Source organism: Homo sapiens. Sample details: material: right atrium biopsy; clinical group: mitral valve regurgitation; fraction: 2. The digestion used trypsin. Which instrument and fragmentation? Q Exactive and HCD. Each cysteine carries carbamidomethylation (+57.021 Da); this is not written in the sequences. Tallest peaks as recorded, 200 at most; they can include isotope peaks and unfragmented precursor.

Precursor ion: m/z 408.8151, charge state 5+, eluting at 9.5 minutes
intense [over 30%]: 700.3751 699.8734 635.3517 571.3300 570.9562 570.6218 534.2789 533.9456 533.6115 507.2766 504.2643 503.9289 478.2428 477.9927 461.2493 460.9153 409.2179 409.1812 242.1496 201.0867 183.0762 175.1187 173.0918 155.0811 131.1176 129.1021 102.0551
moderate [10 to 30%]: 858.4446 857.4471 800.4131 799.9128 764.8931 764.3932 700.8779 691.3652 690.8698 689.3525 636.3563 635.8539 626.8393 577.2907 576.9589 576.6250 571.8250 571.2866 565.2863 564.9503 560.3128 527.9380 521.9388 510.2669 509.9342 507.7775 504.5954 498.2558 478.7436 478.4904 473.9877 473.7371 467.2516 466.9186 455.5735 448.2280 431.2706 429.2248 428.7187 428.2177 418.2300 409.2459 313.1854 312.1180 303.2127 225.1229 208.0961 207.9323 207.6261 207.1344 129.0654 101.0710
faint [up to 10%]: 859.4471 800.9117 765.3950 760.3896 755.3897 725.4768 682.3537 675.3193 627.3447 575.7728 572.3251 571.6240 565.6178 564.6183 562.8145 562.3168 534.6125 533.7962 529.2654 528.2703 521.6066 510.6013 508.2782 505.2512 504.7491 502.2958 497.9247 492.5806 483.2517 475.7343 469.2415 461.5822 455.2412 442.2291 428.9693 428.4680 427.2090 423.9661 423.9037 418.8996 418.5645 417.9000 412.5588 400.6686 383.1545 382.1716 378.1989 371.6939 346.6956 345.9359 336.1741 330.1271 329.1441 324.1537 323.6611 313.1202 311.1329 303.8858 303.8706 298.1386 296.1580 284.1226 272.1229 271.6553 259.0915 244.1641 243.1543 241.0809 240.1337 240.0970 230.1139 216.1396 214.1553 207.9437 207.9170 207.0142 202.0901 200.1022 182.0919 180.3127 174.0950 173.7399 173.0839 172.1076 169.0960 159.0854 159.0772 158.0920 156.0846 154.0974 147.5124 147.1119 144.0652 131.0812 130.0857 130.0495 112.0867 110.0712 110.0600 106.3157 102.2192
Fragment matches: y1 +R (175.1187), y2 +K (303.2127), y3 +Q (431.2706), y3^2+ (216.1396), y4 +E (560.3128), y5 +E (689.3525), y6 +A (760.3896), y7 +P (857.4471), y8^2+ +R (507.2766), y10^2+ +QK (635.3517), y10^3+ (423.9037), y11^2+ +E (699.8734), y11^3+ (466.9186), y12^2+ +E (764.3932), y12^3+ (509.9342), y13^2+ +A (799.9128), y13^3+ (533.6115), y14^3+ +E (576.6250), b2 +LQ (242.1496), b3 +A (313.1854), b4 +E (442.2291), y1-NH3 (158.0920), y3-NH3^2+ (207.6261), y4-H2O^2+ (271.6553), y5-H2O^2+ (336.1741), y6-H2O^2+ (371.6939), y9-H2O^2+ (562.3168), y9-NH3^2+ (562.8145), y10-NH3^2+ (626.8393), y11-H2O^2+ (690.8698), y11-NH3^2+ (691.3652), y12-H2O^2+ (755.3897), b2-NH3 (225.1229), b3-NH3 (296.1580), b9-H2O^2+ (505.2512), a2 (214.1553), internal AEA (272.1229), internal PAE (298.1386), internal QAE-H2O (311.1329), internal EAE-H2O (312.1180), internal QAE (329.1441), internal EAE (330.1271), imm. Q (101.0710), imm. E (102.0551), imm. R-NH3 (112.0867), b2 isotope (243.1543), internal EAE-H2O isotope (313.1202), y11^3+ isotope (467.2516), y8^2+ isotope (507.7775), y8^2+ 2nd isotope (508.2782), y12^3+ isotope (510.2669), y12^3+ 2nd isotope (510.6013), y13^3+ isotope (533.9456), y13^3+ 2nd isotope (534.2789), y13^3+ 3rd isotope (534.6125), y14^3+ isotope (576.9589), y14^3+ 2nd isotope (577.2907), y10-NH3^2+ isotope (627.3447), y10^2+ isotope (635.8539), y10^2+ 2nd isotope (636.3563), y11^2+ isotope (700.3751), y11^2+ 2nd isotope (700.8779), y12^2+ isotope (764.8931), y12^2+ 2nd isotope (765.3950), y13^2+ isotope (800.4131), y13^2+ 2nd isotope (800.9117), y7 isotope (858.4446), y7 2nd isotope (859.4471)
Best hit: LQAEAEEQKRPAEEQKR, probability 99%
Modified residues: none
Theoretical neutral mass: 2039.0396 Da
Mass error: -0.2 ppm
Matched intensity: 44%
Bond coverage: 14 of 16
Taxon: Homo sapiens
Observed mass: 2039.039 Da
Order not shown by the fragments: L1-Q2, Q8-K9